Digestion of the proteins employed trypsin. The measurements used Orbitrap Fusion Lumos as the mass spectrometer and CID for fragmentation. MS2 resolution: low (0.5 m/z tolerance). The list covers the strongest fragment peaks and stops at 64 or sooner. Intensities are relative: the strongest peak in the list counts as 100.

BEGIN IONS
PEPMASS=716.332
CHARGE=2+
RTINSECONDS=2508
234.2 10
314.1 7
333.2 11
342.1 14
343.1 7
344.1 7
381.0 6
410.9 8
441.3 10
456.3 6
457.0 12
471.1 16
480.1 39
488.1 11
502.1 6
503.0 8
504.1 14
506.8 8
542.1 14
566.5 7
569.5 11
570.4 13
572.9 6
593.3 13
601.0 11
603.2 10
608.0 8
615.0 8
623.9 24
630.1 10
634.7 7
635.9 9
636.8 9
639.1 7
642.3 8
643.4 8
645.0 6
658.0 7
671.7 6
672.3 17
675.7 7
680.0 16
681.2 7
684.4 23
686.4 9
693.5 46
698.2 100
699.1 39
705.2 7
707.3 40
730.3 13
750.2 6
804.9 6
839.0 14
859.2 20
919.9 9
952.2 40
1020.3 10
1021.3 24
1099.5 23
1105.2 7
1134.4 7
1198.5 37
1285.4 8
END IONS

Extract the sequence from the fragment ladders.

The neutral mass of the precursor (m/z 716.332, 2+) is 1430.649 Da.

y series, reading in from the C-terminus, initial value water plus a proton (19.018):
y2 234.2: +215.2 = possibly K/Q + S, or N + T
y3 333.2: +99.0 = V
y4 480.1: +146.9 = F
y5 593.3: +113.2 = L/I
y6 730.3: +137.0 = H
y7 859.2: +128.9 = E
Delta (MH+ - last y): 572.5 = residues left unassigned

Stepping through the b ions from the N-terminus, beginning from a proton (1.007):
b? 572.9: +571.9 = residues left unassigned
b? 839.0: +266.1 = possibly E + H
b? 952.2: +113.2 = L/I
b? 1099.5: +147.3 = F
b? 1198.5: +99.0 = V
b? 1285.4: +86.9 = S
Step from the last b ion to MH+ less water: 128.2 = K/Q

These singly charged ions give only part of the sequence: [571.9 Da]EHLFVS(K/Q). Any L could be I.

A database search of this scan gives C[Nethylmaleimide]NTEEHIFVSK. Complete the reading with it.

571.9 = C[Nethylmaleimide]NTE (calculated 572.190)
The peptide's calculated mass is 1430.650 Da.

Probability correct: 99%
Fragment ions: y2 at 234.2; y3 at 333.2; y4 at 480.1; y5 at 593.3; y6 at 730.3; y7 at 859.2; b4 at 572.9; b6 at 839.0; b7 at 952.2; b8 at 1099.5; b9 at 1198.5; b10 at 1285.4; precursor-H2O++ at 707.3